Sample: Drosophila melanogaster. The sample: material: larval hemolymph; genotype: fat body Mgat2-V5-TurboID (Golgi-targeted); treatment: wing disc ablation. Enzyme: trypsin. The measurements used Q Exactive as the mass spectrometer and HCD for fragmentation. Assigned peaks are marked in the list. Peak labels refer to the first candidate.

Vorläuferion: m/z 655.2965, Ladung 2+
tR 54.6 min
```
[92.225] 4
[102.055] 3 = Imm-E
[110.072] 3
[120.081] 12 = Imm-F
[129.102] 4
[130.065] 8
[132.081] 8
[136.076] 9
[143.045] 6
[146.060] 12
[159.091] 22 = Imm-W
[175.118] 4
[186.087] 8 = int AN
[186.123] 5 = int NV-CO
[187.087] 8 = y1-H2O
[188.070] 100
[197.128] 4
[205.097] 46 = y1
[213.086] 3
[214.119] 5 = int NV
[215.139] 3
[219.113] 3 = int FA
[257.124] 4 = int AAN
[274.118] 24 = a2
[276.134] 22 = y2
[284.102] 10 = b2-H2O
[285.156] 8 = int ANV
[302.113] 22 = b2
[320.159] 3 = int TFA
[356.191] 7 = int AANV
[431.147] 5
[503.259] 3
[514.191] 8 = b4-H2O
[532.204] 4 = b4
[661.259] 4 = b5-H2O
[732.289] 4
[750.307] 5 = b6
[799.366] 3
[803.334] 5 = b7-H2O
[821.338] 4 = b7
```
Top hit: DWETFAANVAW
Reliability: high, 99%
Not ruled out: none close
Modified residues: none
Formula: C62H80N14O18
Matched intensity: 57%
Bond coverage: 6 of 10
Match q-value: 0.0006
Protein: Larval serum protein 1 beta chain (Lsp1beta, P11996)
Protein positions: 118-128
Organism: Drosophila melanogaster
Neutral mass: 1308.578 Da
Peptide ends: one end was not made by the enzyme